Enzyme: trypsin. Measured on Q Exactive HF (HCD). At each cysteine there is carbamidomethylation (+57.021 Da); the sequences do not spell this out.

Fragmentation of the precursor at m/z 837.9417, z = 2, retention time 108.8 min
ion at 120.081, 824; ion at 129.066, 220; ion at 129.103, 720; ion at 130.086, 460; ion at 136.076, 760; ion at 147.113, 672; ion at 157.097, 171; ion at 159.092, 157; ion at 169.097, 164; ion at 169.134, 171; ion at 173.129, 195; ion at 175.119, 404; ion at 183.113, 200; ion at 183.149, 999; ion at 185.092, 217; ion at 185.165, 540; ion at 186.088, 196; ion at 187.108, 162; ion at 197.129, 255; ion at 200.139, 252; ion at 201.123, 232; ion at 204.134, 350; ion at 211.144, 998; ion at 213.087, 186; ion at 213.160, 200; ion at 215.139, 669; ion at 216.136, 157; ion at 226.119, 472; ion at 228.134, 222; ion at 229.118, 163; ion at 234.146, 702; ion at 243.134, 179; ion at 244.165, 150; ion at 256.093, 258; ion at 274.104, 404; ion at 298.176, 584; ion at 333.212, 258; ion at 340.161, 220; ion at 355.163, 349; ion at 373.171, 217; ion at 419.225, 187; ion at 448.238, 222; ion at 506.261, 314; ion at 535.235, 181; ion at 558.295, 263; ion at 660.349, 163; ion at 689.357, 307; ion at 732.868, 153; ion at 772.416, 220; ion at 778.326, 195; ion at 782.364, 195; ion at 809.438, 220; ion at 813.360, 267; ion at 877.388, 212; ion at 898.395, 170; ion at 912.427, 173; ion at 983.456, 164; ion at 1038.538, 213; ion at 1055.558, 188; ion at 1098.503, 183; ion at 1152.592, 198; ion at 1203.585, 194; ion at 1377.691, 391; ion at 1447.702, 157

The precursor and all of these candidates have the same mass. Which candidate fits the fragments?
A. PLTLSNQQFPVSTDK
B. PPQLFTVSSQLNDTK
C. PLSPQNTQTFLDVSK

C, namely PLSPQNTQTFLDVSK.

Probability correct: 0.99
Annotation: 120.08 [F immonium], 129.10 [y1-H2O], 130.09 [y1-NH3], 147.11 [y1], 183.15 [a2], 211.14 [b2], 216.14 [y2-H2O], 234.15 [y2], 298.18 [b3], 333.21 [y3], 340.16 [int. PQN], 448.24 [y4], 506.26 [b5-NH3], 689.36 [y12(2+)], 732.87 [y13(2+)], 809.44 [y7], 1038.54 [y9], 1152.59 [y10], 1377.69 [y12], 1447.70 [y13-NH3]